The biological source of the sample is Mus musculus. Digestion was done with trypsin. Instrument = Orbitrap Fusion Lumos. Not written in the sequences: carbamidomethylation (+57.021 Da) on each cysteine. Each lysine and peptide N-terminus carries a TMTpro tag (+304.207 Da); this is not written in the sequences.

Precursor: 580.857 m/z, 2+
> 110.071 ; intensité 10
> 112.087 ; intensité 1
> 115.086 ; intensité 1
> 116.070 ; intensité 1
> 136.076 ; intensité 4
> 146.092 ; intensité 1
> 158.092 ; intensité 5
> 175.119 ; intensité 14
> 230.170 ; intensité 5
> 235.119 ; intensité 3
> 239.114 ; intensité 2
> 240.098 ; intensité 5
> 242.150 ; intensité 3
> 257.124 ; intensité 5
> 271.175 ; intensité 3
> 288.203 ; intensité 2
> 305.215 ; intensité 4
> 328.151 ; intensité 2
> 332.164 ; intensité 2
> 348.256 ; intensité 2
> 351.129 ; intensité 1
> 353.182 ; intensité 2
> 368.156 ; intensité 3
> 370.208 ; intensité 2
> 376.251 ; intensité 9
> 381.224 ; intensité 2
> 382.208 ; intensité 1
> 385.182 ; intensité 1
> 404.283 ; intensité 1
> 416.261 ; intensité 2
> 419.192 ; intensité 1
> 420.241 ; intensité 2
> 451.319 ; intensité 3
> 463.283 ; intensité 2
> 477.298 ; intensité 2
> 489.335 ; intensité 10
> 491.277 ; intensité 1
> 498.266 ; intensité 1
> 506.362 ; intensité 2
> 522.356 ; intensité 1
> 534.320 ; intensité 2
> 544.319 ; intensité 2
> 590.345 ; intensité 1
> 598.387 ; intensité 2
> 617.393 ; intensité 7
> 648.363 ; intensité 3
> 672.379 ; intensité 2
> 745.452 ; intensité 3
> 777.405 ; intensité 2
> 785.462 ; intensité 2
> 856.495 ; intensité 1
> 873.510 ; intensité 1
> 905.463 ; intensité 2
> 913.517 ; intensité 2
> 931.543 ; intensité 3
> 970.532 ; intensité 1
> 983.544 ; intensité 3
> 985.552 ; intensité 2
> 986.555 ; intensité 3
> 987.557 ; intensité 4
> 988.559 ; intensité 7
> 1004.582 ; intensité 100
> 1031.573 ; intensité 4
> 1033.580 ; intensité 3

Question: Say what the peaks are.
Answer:
y1 175.12
y2 288.20
y3 416.26
y4 544.32
y5 672.38
y6 785.46
b1 376.25
b2 489.34
b3 617.39
b4 745.45
b5 873.51
y1-17 158.09
y2-17 271.18
a1 348.26
internal-LQQ 370.21
internal-QQQ 385.18
internal-LQQQ 498.27
Imm-R-17 112.09
tag ion 305.22

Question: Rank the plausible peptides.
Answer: ALQQQLR
Estimated confidence: almost certain, 99%

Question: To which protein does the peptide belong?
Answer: tRNA-dihydrouridine(47) synthase [NAD(P)(+)]-like (Dus3l, Q91XI1), residues 202 to 208.

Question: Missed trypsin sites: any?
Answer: No, none.

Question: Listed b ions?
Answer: b1, b2, b3, b4 and b5.

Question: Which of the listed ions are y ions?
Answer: y1, y2, y3, y4, y5 and y6.